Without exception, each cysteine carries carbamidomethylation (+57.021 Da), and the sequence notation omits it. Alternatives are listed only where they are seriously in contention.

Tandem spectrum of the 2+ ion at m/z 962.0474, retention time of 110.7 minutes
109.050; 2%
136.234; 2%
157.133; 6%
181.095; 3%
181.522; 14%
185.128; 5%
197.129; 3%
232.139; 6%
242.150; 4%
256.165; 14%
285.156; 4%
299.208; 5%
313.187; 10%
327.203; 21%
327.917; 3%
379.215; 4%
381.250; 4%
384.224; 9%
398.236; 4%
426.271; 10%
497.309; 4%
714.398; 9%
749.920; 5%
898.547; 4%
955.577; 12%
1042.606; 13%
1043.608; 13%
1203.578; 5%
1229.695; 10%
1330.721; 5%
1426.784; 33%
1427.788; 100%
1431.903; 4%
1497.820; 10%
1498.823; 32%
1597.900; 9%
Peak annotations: b15-H2O at 1427.788 | y13 at 1426.784 | b4 at 327.203 | b3 at 256.165 | y10+i at 1043.608 | y10 at 1042.606 | y9 at 955.577 | int(AAVA) at 313.187 | b5 at 426.271 | y14 at 1497.820 | y2 at 232.139 | a2 at 157.133 | b2 at 185.128 | a4 at 299.208 | y8 at 898.547 | b6 at 497.309 | int(AAV) at 242.150 | y3 at 379.215
Call: AIAAVAPTWSGPLPIVFGR, probability 99%
Modified residues: none
Molecular formula: C92H143N23O22
Error: +1.3 ppm
Protein match: AB hydrolase-1 domain-containing protein (KIW84_041668, A0A9D4X8V8)
Protein's organism: Pisum sativum
Residues whose order the peaks leave open: A1-I2, P7-W9, P12-V16, G18-R19

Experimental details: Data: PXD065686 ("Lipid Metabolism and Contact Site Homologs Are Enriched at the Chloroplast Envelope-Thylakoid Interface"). The biological material was derived from Lathyrus oleraceus. The sample: material: chloroplast membrane fraction; extract: sucrose gradient membrane fraction, in-gel tryptic digest. Digested with trypsin. MS instrument: Orbitrap Eclipse.